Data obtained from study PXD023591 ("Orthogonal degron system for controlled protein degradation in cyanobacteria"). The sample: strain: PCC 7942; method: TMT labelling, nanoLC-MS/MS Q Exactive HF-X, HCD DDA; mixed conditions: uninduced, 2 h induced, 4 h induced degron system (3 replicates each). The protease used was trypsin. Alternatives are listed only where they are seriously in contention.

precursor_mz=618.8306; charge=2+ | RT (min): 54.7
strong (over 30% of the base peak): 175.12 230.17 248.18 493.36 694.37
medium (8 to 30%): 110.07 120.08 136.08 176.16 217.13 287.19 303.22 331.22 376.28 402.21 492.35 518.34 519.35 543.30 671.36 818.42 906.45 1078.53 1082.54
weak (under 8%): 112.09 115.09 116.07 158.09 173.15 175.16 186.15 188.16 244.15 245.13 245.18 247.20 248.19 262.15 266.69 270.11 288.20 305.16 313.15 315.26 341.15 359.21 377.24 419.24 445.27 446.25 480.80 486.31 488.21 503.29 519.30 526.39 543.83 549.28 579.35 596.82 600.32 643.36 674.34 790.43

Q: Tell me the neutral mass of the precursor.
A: By the relation M = (m/z − 1.00728) × 2, M is 1235.647 Da.

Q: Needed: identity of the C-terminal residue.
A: Arginine [R].

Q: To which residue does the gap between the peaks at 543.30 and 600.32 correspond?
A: A gap of 57.02 fits glycine (G), residue mass 57.02.

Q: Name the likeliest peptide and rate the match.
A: [+229.1629]-TPDGAFPFR, high

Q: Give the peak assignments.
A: 112.09: imm R-NH3; 120.08: imm F; 158.09: y1-NH3; 175.12: y1; 230.17: cleaved tag; 270.11: PDG internal; 303.22: a1; 305.16: y2-NH3; 331.22: b1; 341.15: PDGA internal; 402.21: y3-NH3; 419.24: y3; 488.21: PDGAF internal; 543.30: b3; 549.28: y4-NH3; 600.32: b4; 643.36: a5; 671.36: b5; 694.37: y6; 790.43: a6; 818.42: b6; 906.45: y8

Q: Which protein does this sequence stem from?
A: UDP-N-acetylmuramoyl-L-alanyl-D-glutamate--2,6-diaminopimelate ligase (murE, Q31N55), residues 291 to 299; number of other genes with the same peptide: 1.